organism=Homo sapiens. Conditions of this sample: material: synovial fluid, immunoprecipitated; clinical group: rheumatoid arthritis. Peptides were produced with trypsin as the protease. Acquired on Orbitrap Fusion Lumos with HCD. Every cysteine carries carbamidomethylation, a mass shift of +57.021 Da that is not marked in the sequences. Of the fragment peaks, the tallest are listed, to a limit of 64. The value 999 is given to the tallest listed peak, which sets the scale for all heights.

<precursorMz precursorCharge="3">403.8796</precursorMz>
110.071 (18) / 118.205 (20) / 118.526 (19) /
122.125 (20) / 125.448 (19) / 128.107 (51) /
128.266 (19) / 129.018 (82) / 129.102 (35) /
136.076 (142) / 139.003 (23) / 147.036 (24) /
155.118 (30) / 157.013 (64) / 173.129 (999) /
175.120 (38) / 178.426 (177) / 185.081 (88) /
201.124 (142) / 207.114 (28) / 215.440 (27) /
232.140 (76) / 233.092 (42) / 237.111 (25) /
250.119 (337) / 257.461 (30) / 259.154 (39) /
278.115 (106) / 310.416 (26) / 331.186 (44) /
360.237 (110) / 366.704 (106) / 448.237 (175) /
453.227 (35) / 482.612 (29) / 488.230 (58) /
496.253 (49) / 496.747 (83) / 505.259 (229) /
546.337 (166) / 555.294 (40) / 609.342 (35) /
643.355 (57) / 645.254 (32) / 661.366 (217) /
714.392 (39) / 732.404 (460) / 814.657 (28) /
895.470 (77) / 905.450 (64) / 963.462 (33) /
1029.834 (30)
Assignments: {"175.120": "y1", "232.140": "y2", "360.237": "y3", "546.337": "y5", "661.366": "y6", "331.186": "y6++", "732.404": "y7", "366.704": "y7++", "895.470": "y8", "448.237": "y8++", "643.355": "y6-H2O", "714.392": "y7-H2O", "136.076": "immonium Y"}
Possible sequences:
  GSIGYADSVKGR (very high)
Backbone bonds with an ion: 7 of 11 | Source protein: Immunoglobulin heavy variable 3-9 (IGHV3-9, P01782) | Residues: 75-86 | Organism: Homo sapiens | Observed mass: 1208.617 Da